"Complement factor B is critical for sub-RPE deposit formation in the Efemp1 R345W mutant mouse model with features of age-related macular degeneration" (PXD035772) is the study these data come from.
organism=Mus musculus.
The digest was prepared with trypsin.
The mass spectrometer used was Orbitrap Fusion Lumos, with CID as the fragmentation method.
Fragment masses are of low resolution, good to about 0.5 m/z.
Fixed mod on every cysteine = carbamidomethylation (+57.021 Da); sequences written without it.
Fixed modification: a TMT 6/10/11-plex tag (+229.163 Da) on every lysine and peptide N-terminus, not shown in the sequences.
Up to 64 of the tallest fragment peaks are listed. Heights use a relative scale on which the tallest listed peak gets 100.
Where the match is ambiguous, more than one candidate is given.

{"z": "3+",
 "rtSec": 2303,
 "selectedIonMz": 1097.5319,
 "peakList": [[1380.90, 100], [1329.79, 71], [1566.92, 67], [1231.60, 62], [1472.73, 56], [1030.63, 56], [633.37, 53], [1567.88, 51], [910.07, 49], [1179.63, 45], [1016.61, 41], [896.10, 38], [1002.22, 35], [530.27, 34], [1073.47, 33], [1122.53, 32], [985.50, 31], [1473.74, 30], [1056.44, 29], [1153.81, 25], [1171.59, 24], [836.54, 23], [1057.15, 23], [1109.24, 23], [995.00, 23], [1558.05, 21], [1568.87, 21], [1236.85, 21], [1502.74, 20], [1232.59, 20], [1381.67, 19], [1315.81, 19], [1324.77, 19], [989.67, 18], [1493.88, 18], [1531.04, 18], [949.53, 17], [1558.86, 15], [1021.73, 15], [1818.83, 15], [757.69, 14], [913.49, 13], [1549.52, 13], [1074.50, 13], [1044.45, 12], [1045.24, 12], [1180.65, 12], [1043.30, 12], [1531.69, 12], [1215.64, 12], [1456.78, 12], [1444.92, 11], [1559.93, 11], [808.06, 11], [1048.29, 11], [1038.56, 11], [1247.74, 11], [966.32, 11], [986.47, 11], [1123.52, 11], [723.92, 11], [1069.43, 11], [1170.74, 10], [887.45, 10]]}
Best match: none found